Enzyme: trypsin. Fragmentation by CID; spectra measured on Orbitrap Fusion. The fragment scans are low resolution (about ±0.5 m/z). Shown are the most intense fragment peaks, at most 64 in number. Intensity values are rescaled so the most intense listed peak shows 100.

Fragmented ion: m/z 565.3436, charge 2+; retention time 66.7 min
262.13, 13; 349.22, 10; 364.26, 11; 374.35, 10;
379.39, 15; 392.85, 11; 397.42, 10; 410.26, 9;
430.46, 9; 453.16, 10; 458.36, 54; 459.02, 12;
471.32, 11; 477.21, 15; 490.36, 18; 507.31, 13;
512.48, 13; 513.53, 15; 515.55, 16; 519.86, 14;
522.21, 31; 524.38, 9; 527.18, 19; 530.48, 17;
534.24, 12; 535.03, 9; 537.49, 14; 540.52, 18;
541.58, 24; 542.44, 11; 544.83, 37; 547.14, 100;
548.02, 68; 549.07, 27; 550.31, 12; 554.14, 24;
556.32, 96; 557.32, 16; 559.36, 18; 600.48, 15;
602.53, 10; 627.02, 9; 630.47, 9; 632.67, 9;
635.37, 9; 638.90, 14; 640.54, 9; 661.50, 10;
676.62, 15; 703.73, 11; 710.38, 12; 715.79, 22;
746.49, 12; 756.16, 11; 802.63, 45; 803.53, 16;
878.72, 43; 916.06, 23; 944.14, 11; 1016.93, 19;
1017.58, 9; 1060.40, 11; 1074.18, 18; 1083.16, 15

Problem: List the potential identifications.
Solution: VDISDVK[Label:13C(6)15N(2)]IPK[Label:13C(6)15N(2)] [0.99]

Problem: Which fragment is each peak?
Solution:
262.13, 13 ?; 349.22, 10 ?; 364.26, 11 ?; 374.35, 10 ?;
379.39, 15 ?; 392.85, 11 ?; 397.42, 10 b(4)-H2O; 410.26, 9 ?;
430.46, 9 ?; 453.16, 10 ?; 458.36, 54 y(8)++; 459.02, 12 ?;
471.32, 11 ?; 477.21, 15 ?; 490.36, 18 ?; 507.31, 13 ?;
512.48, 13 b(5)-H2O; 513.53, 15 ?; 515.55, 16 ?; 519.86, 14 ?;
522.21, 31 ?; 524.38, 9 ?; 527.18, 19 ?; 530.48, 17 b(5);
534.24, 12 ?; 535.03, 9 ?; 537.49, 14 ?; 540.52, 18 ?;
541.58, 24 ?; 542.44, 11 ?; 544.83, 37 ?; 547.14, 100 ?;
548.02, 68 ?; 549.07, 27 ?; 550.31, 12 ?; 554.14, 24 ?;
556.32, 96 parent-H2O++; 557.32, 16 ?; 559.36, 18 ?; 600.48, 15 y(5);
602.53, 10 ?; 627.02, 9 ?; 630.47, 9 ?; 632.67, 9 ?;
635.37, 9 ?; 638.90, 14 ?; 640.54, 9 ?; 661.50, 10 ?;
676.62, 15 ?; 703.73, 11 ?; 710.38, 12 ?; 715.79, 22 y(6);
746.49, 12 ?; 756.16, 11 ?; 802.63, 45 y(7); 803.53, 16 y(7) M+1;
878.72, 43 b(8); 916.06, 23 ?; 944.14, 11 ?; 1016.93, 19 ?;
1017.58, 9 ?; 1060.40, 11 ?; 1074.18, 18 ?; 1083.16, 15 ?

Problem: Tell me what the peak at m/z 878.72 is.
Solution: The ion b(8) accounts for m/z 878.72: the first 8 residues (VDISDVKI), charge 1+.

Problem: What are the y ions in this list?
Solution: y5, y6, y7 and y8.

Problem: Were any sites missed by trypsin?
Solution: No, none.

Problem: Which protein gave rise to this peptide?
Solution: Large ribosomal subunit protein eL6 (Rpl6, P47911), residues 209 to 218.